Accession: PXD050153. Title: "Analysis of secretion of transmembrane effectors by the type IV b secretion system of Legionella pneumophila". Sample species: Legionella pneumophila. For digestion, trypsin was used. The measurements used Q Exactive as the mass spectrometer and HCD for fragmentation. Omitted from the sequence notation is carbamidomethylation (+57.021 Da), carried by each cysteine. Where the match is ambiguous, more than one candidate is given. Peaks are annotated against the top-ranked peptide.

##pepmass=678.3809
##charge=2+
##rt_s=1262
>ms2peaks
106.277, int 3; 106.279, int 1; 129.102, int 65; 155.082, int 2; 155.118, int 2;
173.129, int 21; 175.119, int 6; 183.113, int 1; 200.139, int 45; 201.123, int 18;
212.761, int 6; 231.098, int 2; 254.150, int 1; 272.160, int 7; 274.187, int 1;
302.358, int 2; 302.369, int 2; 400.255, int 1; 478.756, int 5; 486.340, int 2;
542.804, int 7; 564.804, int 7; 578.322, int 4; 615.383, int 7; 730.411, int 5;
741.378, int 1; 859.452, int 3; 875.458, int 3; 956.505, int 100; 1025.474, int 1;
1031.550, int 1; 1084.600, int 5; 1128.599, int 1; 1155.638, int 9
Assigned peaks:
ion	m/z
y1+	175.119
y2+	274.187
y4+	486.340
y5+	615.383
y6+	730.411
y7+	859.452
y8+	956.505
y8++	478.756
y9+	1084.600
y9++	542.804
y10+	1155.638
y10++	578.322
b2+	201.123
b3+	272.160
b4+	400.255
b7+	741.378
b2-H2O+	183.113
b3-H2O+	254.150
a2+	173.129
int AK	200.139
Candidates:
* SIAKPEDEVLVR (0.99)
Modifications: none
Calculated mass: 1354.7456 Da
Error: +1.2 ppm
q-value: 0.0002
Specificity: one end was not made by the enzyme